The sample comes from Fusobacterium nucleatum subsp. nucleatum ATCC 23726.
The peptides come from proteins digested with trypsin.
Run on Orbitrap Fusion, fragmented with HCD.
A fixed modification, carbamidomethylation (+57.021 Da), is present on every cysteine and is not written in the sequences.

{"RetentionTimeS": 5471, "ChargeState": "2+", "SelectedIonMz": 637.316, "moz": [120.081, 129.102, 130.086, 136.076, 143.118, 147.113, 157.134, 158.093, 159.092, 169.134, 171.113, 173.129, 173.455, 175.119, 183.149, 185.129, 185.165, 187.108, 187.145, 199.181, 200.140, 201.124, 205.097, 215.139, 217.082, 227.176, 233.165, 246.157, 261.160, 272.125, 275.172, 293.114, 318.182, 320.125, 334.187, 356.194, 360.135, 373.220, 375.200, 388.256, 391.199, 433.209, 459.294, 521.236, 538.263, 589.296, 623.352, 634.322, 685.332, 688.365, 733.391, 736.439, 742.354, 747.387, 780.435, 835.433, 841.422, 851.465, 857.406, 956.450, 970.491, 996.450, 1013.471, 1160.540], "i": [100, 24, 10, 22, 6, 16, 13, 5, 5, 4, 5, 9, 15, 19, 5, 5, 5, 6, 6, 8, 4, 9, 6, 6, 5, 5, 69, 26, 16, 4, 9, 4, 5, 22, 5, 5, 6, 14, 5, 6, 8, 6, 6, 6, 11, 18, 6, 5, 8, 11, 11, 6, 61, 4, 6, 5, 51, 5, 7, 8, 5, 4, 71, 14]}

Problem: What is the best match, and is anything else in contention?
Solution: LFGDVGFYEAR (0.99)

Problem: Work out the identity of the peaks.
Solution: 120.081 [immonium F], 1013.471 [y9], 233.165 [a2], 742.354 [y6], 841.422 [y7], 246.157 [y2], 320.125 [FGD internal], 136.076 [immonium Y], 175.119 [y1], 589.296 [b6], 261.160 [b2], 1160.540 [y10], 538.263 [y4], 685.332 [y5], 956.450 [y8], 205.097 [FG internal], 521.236 [y4-NH3], 433.209 [b4], 375.200 [y3], 318.182 [b3], 158.093 [y1-NH3], 293.114 [YE internal], 996.450 [y9-NH3], 272.125 [GDV internal]

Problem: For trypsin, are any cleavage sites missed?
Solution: No site was missed.